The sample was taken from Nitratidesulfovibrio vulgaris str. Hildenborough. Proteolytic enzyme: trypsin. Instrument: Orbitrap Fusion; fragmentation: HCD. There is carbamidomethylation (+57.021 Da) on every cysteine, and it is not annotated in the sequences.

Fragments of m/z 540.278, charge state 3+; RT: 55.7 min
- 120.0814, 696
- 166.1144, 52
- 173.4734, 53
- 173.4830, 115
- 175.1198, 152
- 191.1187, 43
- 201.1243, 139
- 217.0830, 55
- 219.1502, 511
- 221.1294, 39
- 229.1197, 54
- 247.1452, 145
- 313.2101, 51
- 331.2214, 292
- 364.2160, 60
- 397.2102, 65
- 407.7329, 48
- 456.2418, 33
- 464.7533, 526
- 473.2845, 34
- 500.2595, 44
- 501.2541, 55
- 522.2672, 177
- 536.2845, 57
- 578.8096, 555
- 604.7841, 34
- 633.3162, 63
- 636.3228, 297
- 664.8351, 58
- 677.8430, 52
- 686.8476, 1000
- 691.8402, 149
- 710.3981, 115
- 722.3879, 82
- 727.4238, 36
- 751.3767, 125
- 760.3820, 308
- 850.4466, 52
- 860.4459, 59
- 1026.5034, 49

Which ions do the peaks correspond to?
120.08 immonium F, 166.11 y(2)++, 175.12 y(1), 201.12 int DI-CO, 217.08 int TD, 219.15 a(2), 229.12 int DI, 247.15 b(2), 313.21 y(2)-H2O, 331.22 y(2), 364.22 y(6)++, 397.21 int PIAD, 407.73 y(7)++, 456.24 y(8)-NH3++, 464.75 y(8)++, 500.26 y(4)-NH3, 522.27 y(9)++, 578.81 y(10)++, 636.32 y(11)++, 677.84 y(12)-H2O++, 686.85 y(12)++, 710.40 y(6)-NH3, 727.42 y(6), 751.38 y(13)-H2O++, 760.38 y(13)++, 1026.50 y(9)-NH3

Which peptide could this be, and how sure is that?
VFTDIDNSPIADRR
Conf.: almost certain, 99%

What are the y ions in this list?
y1, y2, y6, y7, y8, y9, y10, y11, y12 and y13.

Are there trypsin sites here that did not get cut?
1, on the C-terminal side of R13.

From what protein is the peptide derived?
Ion-translocating oxidoreductase complex subunit G (rnfG, Q727R1), residues 49 to 62.

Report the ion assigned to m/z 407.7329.
mz=407.7329; ion=y(7)++; description=the last 7 residues (SPIADRR), charge 2+